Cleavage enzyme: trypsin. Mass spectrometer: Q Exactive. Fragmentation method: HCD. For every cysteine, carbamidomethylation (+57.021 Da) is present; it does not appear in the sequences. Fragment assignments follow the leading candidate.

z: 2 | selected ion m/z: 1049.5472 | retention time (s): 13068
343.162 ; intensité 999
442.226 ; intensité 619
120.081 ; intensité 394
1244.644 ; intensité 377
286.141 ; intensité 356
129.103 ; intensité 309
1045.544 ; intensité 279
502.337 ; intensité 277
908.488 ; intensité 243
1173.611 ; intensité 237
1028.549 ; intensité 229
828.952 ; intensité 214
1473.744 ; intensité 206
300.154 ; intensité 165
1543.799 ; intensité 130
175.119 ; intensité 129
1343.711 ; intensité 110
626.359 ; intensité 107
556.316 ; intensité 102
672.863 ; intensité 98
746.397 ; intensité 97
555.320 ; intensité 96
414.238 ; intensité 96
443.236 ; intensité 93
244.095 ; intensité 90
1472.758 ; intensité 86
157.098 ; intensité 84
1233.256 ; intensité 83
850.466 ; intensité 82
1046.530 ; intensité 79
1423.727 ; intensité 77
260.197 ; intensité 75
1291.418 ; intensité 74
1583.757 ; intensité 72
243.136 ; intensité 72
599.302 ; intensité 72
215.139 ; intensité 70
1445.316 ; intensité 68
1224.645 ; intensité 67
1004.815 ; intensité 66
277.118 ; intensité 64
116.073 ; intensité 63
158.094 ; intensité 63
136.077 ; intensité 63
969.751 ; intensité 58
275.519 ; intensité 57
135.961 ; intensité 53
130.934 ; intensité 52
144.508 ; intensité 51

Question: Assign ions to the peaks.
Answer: y1 +R at 175.119; y4 +TLI at 502.337; y7 +YQD at 908.488; y8 +H at 1045.544; y9 +Q at 1173.611; y10 +A at 1244.644; y11 +V at 1343.711; y12 +E at 1472.758; y13 +A at 1543.799; y14^2+ +L at 828.952; b1 +(+43.01)-L at 157.098; b2 +E at 286.141; b3 +G at 343.162; b4 +V at 442.226; b5 +L at 555.320; b6 +A at 626.359; y1-NH3 at 158.094; a1 at 129.103; a4 at 414.238; internal TL at 215.139; internal QD at 244.095; internal AEV at 300.154; imm Y at 136.077

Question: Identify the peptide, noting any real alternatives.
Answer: (+43.01)-LEGVLAEVAQHYQDTLIR
Confidence: 0.90

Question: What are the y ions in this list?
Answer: y1, y4, y7, y8, y9, y10, y11, y12, y13 and y14.

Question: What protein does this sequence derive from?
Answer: Ras GTPase-activating-like protein IQGAP1 (IQGAP1, P46940), residues 568 to 585.